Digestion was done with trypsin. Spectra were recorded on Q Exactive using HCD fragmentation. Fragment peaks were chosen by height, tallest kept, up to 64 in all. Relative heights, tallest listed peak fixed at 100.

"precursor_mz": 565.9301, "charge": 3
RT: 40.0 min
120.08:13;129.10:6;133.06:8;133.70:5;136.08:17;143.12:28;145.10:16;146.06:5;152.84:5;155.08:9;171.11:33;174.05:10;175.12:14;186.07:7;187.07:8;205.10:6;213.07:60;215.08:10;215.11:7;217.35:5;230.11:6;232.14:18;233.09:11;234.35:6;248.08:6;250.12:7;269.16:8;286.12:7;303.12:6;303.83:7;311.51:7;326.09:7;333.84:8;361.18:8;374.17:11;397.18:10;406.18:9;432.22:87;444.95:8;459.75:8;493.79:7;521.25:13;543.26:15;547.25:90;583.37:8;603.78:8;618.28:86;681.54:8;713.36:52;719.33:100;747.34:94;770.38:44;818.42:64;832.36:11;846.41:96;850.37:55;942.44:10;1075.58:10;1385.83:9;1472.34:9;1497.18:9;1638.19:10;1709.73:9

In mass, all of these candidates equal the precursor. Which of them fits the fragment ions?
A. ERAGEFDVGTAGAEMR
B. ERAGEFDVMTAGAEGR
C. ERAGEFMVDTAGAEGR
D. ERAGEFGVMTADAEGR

(D)

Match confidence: almost certain
Peak identities:
719.33  y7
846.41  b8
747.34  b7
547.25  y5
432.22  y4
618.28  y6
818.42  a8
850.37  y8
232.14  y2
543.26  b5
175.12  y1
120.08  immonium F
374.17  b7(2+)
233.09  int(MT)
832.36  y8-H2O
215.08  int(MT-H2O)
397.18  b4-NH3
361.18  y3
187.07  int(GE)
215.11  y2-NH3
205.10  int(MT-CO)